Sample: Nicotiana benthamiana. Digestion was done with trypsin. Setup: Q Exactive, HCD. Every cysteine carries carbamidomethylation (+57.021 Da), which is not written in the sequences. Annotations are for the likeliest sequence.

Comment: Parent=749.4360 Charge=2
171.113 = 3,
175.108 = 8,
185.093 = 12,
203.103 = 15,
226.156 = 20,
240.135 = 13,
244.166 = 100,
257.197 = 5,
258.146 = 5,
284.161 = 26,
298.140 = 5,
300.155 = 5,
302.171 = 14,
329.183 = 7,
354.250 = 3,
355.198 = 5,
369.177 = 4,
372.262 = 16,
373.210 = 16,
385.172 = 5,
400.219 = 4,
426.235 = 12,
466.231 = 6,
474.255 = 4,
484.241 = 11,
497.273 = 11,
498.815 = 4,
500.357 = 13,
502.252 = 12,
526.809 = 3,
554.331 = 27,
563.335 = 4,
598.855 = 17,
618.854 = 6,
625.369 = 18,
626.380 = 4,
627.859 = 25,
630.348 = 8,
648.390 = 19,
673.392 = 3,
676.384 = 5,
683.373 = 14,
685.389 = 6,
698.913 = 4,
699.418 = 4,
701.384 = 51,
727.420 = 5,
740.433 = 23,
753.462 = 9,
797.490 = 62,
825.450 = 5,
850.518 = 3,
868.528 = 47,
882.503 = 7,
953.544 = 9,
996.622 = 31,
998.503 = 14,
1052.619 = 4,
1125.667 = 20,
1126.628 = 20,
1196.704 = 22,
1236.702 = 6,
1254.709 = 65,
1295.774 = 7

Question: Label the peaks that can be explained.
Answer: 244.166 y2 +PK, 372.262 y3 +K, 500.357 y4 +K, 797.490 y7 +PAE, 868.528 y8 +A, 996.622 y9 +K, 498.815 y9^2, 1125.667 y10 +E, 563.335 y10^2, 1196.704 y11 +A, 598.855 y11^2, 1295.774 y12 +V, 648.390 y12^2, 698.913 y13^2 +T, 203.103 b2 +TT, 302.171 b3 +V, 373.210 b4 +A, 502.252 b5 +E, 630.348 b6 +K, 701.384 b7 +A, 1254.709 b12, 627.859 b12^2, 676.384 b13^2 +P, 226.156 y2-H2O, 354.250 y3-H2O, 850.518 y8-H2O, 554.331 y10-H2O^2, 185.093 b2-H2O, 284.161 b3-H2O, 355.198 b4-H2O, 484.241 b5-H2O, 683.373 b7-H2O, 426.235 b9-H2O^2, 1236.702 b12-H2O, 618.854 b12-H2O^2, 175.108 a2, 474.255 a5, 673.392 a7, 740.433 parent-H2O^2, 171.113 VA internal, 240.135 APA internal, 257.197 KK internal, 258.146 EK internal, 298.140 PAE internal, 300.155 VAE internal, 329.183 AEK internal, 369.177 APAE internal, 400.219 AEKA internal, 699.418 y13^2 M+1

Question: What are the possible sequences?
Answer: TTVAEKAPAEKKPK
Certainty: near certain

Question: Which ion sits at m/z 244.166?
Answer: The ion at m/z 244.166 is y2, corresponding to the last 2 residues (PK), charge 1+.

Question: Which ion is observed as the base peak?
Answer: That peak, m/z 244.166, is y2: the last 2 residues (PK), charge 1+.

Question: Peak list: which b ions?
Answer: b2, b3, b4, b5, b6, b7, b12 and b13.

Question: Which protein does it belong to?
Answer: Histone H2B (LOC104209940, A0A1U7UW69, Nicotiana sylvestris), residues 20 to 33.